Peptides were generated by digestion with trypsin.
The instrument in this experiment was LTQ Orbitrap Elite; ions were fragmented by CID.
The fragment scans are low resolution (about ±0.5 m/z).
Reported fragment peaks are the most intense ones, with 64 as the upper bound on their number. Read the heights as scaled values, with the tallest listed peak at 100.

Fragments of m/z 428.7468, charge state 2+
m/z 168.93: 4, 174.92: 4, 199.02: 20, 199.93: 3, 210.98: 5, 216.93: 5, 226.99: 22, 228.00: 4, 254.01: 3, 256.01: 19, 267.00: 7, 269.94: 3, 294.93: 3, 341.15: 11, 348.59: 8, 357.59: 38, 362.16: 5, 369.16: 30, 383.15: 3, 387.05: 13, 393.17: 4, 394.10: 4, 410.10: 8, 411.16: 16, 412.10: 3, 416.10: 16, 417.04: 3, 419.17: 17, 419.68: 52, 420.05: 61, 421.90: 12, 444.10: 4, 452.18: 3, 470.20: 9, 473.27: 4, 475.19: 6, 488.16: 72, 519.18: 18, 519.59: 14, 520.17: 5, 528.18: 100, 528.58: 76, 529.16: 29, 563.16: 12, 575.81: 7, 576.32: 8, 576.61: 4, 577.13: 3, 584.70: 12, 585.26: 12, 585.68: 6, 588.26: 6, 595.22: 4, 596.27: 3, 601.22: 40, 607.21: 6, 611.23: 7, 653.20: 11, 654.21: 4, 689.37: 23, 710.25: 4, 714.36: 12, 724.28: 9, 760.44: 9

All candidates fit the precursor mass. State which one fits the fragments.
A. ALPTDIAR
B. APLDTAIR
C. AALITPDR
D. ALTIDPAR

C

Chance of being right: 99%
Fragment assignments:
ion	m/z
y1	174.92
b3	256.01
a4	341.15
y6++	357.59
b4	369.16
y3	387.05
y7++	393.17
precursor-H2O++	420.05
b5-H2O	452.18
b5	470.20
y4	488.16
y5	601.22
y6	714.36